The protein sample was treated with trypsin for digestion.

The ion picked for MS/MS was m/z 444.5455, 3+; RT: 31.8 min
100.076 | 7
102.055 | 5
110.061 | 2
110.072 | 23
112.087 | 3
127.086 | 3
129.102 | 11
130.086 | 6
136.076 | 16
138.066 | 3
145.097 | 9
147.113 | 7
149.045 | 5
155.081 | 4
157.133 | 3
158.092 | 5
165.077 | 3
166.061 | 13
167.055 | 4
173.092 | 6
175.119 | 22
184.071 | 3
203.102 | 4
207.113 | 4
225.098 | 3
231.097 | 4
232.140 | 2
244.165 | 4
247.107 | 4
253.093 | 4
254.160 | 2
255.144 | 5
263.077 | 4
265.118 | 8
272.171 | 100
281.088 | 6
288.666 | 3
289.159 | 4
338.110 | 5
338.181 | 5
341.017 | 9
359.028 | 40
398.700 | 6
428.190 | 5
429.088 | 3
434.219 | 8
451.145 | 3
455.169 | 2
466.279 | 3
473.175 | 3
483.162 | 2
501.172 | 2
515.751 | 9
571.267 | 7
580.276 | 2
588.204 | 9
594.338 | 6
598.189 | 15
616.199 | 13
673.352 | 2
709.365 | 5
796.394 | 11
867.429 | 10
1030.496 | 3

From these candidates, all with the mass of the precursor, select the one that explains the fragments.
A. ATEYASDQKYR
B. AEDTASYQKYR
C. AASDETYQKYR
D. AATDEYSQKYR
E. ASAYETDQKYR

Choose A, ATEYASDQKYR. Matching the b and y ions to the spectrum gives 13 for A, 4 for B, 4 for C, 4 for D and 5 for E.

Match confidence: 99%
Annotation: 102.055 (E immonium) | 112.087 (R-NH3 immonium) | 136.076 (Y immonium) | 145.097 (a2) | 155.081 (b2-H2O) | 158.092 (y1-NH3) | 173.092 (b2) | 175.119 (y1) | 289.159 (y4-NH3 2+) | 338.181 (y2) | 398.700 (y6 2+) | 434.219 (y7 2+) | 466.279 (y3) | 515.751 (y8 2+) | 571.267 (y9-H2O 2+) | 580.276 (y9 2+) | 594.338 (y4) | 709.365 (y5) | 796.394 (y6) | 867.429 (y7) | 1030.496 (y8)